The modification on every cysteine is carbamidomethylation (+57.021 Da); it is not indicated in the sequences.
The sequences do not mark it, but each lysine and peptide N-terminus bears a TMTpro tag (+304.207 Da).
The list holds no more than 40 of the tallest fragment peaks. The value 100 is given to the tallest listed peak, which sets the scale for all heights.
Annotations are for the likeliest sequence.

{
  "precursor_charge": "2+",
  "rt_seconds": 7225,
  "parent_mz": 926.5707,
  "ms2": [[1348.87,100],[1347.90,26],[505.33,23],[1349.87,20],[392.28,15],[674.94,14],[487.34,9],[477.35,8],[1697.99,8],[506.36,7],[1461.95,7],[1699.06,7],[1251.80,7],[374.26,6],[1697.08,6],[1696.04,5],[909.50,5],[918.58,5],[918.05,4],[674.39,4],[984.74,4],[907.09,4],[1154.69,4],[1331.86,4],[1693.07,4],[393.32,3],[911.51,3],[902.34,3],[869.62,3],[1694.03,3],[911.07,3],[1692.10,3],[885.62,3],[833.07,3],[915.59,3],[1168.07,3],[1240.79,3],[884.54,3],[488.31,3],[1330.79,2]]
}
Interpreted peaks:
884.54 → y8
1347.90 → y13
674.39 → y13 2+
392.28 → b1 +S
505.33 → b2 +I
869.62 → b6
1330.79 → y13-NH3
487.34 → b2-H2O
477.35 → a2
393.32 → b1 isotope
488.31 → b2-H2O isotope
506.36 → b2 isotope
Suggested sequence: SIPPGLVNGLALQLR - 90%
Mods: only the fixed ones; Molecular formula: C78[13C]7H147N21[15N]2O22; Theoretical neutral mass: 1851.1267 Da; Share of listed intensity explained: 30%; Source protein: BH3-interacting domain death agonist (BID, P55957); Taxon: Homo sapiens; Measured neutral mass: 1851.127 Da; Order taken from the database: P3-L6, N8-R15

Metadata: Sample from Homo sapiens. Sample details: strain: Ramos; material: cells; extract: streptavidin enrichment of probe-labelled proteins (protein-directed ABPP); method: TMT multiplex, MS3, Orbitrap; multiplexed conditions: DMSO or competitors FWG-1A, FWG-1B, FWG-2A, FWG-2B (50 µM, 3 h) followed by alkyne probes FWG-3A, FWG-3B, FWG-4A, FWG-4B (10 µM, 1 h); fraction: 01. Proteins were cut into peptides with trypsin. Fragmentation = CID. Low-resolution MS/MS; allow 0.5 m/z on fragment masses.